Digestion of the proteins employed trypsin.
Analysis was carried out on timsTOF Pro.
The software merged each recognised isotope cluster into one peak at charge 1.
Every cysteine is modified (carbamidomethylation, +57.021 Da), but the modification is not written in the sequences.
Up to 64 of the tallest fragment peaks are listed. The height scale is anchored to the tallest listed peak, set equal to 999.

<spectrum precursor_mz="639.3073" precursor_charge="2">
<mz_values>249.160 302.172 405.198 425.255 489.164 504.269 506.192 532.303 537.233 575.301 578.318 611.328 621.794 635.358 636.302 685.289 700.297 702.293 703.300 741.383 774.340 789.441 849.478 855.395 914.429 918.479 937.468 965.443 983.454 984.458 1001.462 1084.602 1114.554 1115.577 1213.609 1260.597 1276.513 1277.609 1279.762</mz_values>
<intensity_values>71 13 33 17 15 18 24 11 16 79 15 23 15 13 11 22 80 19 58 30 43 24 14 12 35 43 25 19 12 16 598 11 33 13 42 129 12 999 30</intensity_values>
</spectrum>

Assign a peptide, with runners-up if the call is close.
YISK[hydroxyisobutyryl]YEM[Oxidation]NK (prob. 0.90)

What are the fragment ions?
{"y4": 537.233, "y5": 700.297, "y6": 914.429, "y7": 1001.462, "y8": 1114.554, "b4": 578.318, "b5": 741.383, "y5-CH4SO": 636.302, "y7-CH4SO": 937.468, "y7-H2O": 983.454, "a2": 249.160, "parent": 1277.609}

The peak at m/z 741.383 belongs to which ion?
It is b5 at m/z 741.383: the first 5 residues (YISKY), charge 1+.

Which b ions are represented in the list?
b4 and b5.

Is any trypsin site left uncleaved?
No site was missed.